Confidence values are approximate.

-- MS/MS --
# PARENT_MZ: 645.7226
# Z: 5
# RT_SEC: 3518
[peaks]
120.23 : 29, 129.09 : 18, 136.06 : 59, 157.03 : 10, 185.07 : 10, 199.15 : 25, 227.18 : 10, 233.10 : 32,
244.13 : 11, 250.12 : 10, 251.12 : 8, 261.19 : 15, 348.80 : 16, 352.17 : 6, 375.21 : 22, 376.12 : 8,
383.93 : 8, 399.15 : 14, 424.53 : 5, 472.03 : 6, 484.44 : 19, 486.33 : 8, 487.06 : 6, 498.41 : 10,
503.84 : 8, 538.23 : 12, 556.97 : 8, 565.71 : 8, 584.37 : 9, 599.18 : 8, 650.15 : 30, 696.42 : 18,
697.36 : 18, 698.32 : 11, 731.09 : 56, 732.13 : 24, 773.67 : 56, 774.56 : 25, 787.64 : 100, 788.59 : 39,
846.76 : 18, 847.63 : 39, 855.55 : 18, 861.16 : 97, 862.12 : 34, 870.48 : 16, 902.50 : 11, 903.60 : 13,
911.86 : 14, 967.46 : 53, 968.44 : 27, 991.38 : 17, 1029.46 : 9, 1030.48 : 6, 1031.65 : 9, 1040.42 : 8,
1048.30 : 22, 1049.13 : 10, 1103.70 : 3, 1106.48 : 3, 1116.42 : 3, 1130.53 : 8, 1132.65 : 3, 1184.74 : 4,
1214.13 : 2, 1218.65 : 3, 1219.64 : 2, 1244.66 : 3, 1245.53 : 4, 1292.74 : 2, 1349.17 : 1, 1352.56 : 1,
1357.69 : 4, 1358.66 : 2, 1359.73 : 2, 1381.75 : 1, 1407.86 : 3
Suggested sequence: YDYLGDRRPVPAGLFPYNYPSSPTVHDK - near certain, 99%
Molecular formula: C149H214N38O43
Precursor error: +1.2 ppm
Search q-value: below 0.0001
Source protein: Pleckstrin homology domain-containing family A member 6 (Plekha6, Q7TQG1)
Protein's organism: Mus musculus
Order taken from the database: Y1-P9, V10-A12, H26-K28
Interpreted peaks: 120.23 Imm-F, 129.09 y1-18, 136.06 Imm-Y, 244.13 y2-18, 261.19 b2-18, 348.80 y6^2, 399.15 y3, 484.44 y9^2, 498.41 y4, 565.71 y10^2, 584.37 a5, 599.18 y5, 696.42 y6, 697.36 y19^3, 731.09 b13^2, 787.64 b14^2, 861.16 b15^2, 870.48 y8, 902.50 y16-18^2, 911.86 y16^2, 967.46 y9, 968.44 y9+i, 991.38 b17^2, 1048.30 b18^2, 1130.53 y10, 1218.65 b10-17, 1219.64 b10-17+i, 1244.66 y11, 1407.86 y12

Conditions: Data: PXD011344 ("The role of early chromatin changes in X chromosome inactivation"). The sample was prepared from Mus musculus. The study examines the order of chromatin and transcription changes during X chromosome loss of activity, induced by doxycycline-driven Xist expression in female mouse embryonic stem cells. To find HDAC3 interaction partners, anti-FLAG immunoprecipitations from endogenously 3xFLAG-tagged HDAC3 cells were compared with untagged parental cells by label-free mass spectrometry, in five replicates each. Nuclear extracts, anti-FLAG M2 magnetic bead IP, on-bead trypsin/LysC digestion, C18 StageTip desalting; nano-LC on 50 cm C18 column, 100 min gradient, Orbitrap Fusion with HCD fragmentation and ion trap MS2; label-free quantification. Sample details: strain: TX1072 female embryonic stem cell line or derived clone; material: embryonic stem cell nuclear extract; extract: anti-FLAG immunoprecipitation, on-bead digest. The enzyme used for digestion was trypsin. The peptide ions were fragmented by HCD; the mass spectrometer was Orbitrap Fusion. Fragment masses are of low resolution, good to about 0.5 m/z.